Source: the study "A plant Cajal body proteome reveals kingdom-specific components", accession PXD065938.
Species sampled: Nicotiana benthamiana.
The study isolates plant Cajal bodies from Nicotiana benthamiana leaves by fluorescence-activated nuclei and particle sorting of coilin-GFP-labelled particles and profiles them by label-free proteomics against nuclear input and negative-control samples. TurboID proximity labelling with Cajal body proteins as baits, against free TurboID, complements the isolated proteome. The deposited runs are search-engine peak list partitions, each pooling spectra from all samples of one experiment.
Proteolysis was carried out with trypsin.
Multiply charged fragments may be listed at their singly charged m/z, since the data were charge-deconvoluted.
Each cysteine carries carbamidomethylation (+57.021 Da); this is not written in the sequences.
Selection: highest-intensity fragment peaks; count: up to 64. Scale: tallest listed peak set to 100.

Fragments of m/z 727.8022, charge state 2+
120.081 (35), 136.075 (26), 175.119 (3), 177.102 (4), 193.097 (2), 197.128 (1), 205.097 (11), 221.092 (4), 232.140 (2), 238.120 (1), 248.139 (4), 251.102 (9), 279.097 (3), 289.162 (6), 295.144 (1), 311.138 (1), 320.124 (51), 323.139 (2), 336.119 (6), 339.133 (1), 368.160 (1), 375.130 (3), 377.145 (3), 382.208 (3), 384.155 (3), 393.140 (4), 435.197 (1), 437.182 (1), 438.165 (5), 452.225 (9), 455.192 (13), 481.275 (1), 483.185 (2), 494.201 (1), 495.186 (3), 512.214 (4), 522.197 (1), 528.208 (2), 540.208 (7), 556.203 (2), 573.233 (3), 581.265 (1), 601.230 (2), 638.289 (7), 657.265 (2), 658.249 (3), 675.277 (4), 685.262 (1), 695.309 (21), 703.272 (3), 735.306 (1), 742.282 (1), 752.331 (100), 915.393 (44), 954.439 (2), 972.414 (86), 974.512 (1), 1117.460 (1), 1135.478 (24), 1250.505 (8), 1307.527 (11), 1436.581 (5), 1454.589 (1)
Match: FGDYGYGGGEYGGR
Certainty: confident
Modified residues: none
Formula: C65H83N17O22
Calculated monoisotopic mass: 1453.5899 Da
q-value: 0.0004
Measured neutral mass: 1453.590 Da
Residues whose order the peaks leave open: none
Peaks accounted for:
120.081	Imm-F
136.075	Imm-Y
175.119	y1
177.102	a2
193.097	internal-YG-CO
205.097	b2
221.092	internal-YG
232.140	y2
251.102	internal-DY-CO
279.097	internal-DY
289.162	y3
320.124	b3
336.119	internal-GDY
368.160	y8-NH3^2
384.155	internal-YGY
393.140	internal-GDYG
435.197	y4-NH3
452.225	y4
455.192	a4
483.185	b4
512.214	a5
522.197	b5-H2O
540.208	b5
581.265	y5
638.289	y6
675.277	a6
685.262	b6-H2O
695.309	y7
703.272	b6
735.306	y8-NH3
742.282	b7-H2O
752.331	y8
915.393	y9
972.414	y10
1117.460	y11-H2O
1135.478	y11
1250.505	y12
1307.527	y13
1454.589	precursor